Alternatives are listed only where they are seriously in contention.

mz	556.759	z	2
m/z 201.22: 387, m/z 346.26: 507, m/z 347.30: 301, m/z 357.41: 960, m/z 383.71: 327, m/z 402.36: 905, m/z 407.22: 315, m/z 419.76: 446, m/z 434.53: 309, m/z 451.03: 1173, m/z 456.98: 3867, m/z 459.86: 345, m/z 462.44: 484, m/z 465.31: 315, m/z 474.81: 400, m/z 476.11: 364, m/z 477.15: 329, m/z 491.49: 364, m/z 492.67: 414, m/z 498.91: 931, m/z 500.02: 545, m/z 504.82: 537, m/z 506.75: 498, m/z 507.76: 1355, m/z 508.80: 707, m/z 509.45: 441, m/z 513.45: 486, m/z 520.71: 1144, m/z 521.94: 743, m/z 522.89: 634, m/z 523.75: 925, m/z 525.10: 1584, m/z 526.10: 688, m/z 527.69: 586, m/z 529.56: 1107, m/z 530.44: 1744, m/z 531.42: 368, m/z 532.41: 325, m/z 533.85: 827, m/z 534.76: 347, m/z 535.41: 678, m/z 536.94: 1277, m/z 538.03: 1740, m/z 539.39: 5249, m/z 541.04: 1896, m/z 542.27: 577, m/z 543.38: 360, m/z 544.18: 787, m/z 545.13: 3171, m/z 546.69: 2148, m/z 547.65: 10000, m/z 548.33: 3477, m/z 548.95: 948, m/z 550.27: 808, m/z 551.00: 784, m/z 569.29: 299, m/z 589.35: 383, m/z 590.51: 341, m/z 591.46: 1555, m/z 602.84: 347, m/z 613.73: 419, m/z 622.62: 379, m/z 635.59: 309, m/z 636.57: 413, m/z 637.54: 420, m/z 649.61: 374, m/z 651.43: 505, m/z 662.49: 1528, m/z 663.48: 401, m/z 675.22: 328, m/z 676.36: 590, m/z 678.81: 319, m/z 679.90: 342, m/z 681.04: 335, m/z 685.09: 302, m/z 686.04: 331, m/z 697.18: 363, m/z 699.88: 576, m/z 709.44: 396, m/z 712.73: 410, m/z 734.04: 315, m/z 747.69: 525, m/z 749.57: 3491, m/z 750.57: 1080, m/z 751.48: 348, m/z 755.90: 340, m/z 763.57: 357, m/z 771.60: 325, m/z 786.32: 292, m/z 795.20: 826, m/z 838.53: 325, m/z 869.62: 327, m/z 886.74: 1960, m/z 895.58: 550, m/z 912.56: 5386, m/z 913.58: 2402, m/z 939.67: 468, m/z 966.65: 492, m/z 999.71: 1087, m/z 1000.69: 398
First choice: LSYSAEDEAK
Estimated confidence: very strong
Chemical formula: C47H73N11O20
Calculated mass: 1111.5033 Da
Share of listed intensity explained: 34%
Backbone bonds with an ion: 7 of 9
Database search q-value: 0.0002
Measured neutral mass: 1111.503 Da
Explained peaks: p-H2O 2+ 547.65, y8 912.56, y8 2+ 456.98, y7 749.57, y8 isotope 913.58, y5 591.46, y6 662.49, y9 999.71, y7 isotope 750.57, b3-H2O 346.26, b6 651.43, b9 966.65, y4 462.44, y6 isotope 663.48, y9 isotope 1000.69

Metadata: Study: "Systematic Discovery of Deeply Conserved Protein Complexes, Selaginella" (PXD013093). The analysed material came from Selaginella moellendorffii. The digesting enzyme was trypsin. Instrument | Orbitrap Fusion Lumos. MS2 resolution: low (0.5 m/z tolerance).